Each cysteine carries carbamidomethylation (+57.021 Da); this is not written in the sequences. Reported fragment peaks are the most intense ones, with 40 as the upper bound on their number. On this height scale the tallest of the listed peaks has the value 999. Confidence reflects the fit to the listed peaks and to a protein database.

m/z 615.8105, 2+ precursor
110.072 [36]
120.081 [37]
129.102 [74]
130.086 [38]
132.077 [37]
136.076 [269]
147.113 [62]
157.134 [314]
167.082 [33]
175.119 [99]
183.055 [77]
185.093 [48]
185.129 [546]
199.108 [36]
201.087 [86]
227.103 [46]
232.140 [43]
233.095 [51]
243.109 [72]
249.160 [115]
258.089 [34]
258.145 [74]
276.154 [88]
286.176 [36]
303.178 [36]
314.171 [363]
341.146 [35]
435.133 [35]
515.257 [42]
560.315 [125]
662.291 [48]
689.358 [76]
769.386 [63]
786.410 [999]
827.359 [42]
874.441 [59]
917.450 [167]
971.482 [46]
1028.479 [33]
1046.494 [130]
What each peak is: 175.119 (y1) | 232.140 (y2) | 560.315 (y5) | 689.358 (y6) | 786.410 (y7) | 917.450 (y8) | 1046.494 (y9) | 185.129 (b2) | 314.171 (b3) | 769.386 (y7-NH3) | 1028.479 (y9-H2O) | 157.134 (a2) | 286.176 (a3) | 199.108 (internal-PE-CO) | 201.087 (internal-AE) | 227.103 (internal-PE) | 341.146 (internal-PEN)
Best candidate: LAEMPENTLGR
Probability: 0.99
Theoretical neutral mass: 1229.6074 Da
Precursor mass error: -0.8 ppm
Intensity explained: 69%
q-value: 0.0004
Neutral mass: 1229.606 Da

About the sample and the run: Organisms in this study: Spodoptera frugiperda and Trichoplusia ni. Sample conditions: strain: Sf21; material: cells; extract: tryptic peptides, high pH reversed-phase prefractionated; method: MaxQuant Andromeda peak list, HCD FTMS. Cleaved with trypsin. Multiply charged fragments may be listed at their singly charged m/z, since the data were charge-deconvoluted.